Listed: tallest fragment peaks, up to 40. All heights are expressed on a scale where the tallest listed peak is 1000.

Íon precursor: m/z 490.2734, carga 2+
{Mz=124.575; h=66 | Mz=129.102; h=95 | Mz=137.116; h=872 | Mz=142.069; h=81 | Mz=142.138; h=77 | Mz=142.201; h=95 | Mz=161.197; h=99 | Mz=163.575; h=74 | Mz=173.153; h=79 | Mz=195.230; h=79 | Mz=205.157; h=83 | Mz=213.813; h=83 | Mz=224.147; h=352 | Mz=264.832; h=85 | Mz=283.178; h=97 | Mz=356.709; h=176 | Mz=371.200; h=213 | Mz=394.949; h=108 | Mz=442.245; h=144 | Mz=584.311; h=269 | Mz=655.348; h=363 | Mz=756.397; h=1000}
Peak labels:
y3: 371.200
y6: 584.311
y7: 655.348
y8: 756.397
b2: 224.147
y1-H2O: 137.116
Peptide: SK[+8.0142]TAAAASEK[+8.0142]
Reliability: high
Chemical formula: C27[13C]12H70N8[15N]4O16
Theoretical neutral mass: 978.5317 Da
Error: +0.6 ppm
Bonds covered: 4 of 9
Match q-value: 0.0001
Source protein: Leydig cell tumor 10 kDa protein homolog (C19orf53, Q9UNZ5)
Location: 16-25
Organism: Homo sapiens
Stretches of unproven order: S1-K2, S8-K10

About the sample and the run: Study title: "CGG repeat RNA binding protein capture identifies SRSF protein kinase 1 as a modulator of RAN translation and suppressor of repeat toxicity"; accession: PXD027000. Organism of origin: Homo sapiens. Recorded for this sample: strain: HEK293T; material: cells; extract: FLAG pull-down of PP7-tagged RNA. Digestion: trypsin. Fragment spectra were generated by HCD and measured on Orbitrap Fusion.